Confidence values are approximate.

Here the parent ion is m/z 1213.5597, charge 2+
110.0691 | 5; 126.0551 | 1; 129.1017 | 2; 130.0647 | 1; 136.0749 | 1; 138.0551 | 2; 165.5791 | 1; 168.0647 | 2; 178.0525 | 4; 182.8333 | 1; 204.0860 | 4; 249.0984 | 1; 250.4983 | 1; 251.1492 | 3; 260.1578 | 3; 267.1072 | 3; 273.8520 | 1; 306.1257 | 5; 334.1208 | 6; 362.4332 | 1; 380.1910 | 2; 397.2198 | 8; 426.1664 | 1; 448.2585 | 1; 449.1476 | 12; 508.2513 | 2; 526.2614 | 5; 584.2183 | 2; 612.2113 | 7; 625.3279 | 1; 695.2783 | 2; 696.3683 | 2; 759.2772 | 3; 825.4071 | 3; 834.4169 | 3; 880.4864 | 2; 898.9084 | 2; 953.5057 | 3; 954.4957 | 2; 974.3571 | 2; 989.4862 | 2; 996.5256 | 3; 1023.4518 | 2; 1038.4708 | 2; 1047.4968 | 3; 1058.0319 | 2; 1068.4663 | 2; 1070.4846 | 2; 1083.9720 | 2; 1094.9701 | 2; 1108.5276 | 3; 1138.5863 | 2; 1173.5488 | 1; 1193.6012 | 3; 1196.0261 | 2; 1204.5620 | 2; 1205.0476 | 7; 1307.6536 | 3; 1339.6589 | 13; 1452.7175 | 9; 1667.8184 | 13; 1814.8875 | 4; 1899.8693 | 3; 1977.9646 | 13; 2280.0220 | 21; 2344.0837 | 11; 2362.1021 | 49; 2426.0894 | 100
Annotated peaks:
260.16 y2
397.22 y3
526.26 y4
625.33 y5
696.37 y6
825.41 y7
953.51 y8
1138.59 y10
1339.66 y12
1452.72 y13
1667.82 y15
834.42 y15²⁺
1814.89 y16
1977.96 y17
989.49 y17²⁺
334.12 b2
449.15 b3
612.21 b4
759.28 b5
974.36 b7
1083.97 b18²⁺
2280.02 b19
380.19 y3-NH3
508.25 y4-H2O
1038.47 y18-NH3²⁺
695.28 b5-CH4SO
1023.45 b8-CH4SO
306.13 a2
584.22 a4
1204.56 precursor-H2O²⁺
1205.05 precursor-NH3²⁺
2426.09 precursor
249.10 internal-EH-H2O
251.15 internal-HL
267.11 internal-EH
426.17 internal-DYF
110.07 imm(H)
136.07 imm(Y)
ID: M[+15.9949]WDYFSQLSNNAKEAVEHLQ 0.98
Error: +1.6 ppm; Backbone bonds with an ion: 15 of 19; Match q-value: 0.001; Source protein: Apolipoprotein A-IV (APOA4, P06727); Position in protein: 31-50; Species: Homo sapiens; Stretches of unproven order: M1-W2, S6-Q7, S9-N10, N11-A12

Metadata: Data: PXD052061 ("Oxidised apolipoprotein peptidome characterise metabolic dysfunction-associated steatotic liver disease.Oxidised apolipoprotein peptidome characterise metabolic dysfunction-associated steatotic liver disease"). Material from Homo sapiens was analysed. Enzyme field: none; sample not digested. Instrument for these spectra: Q Exactive.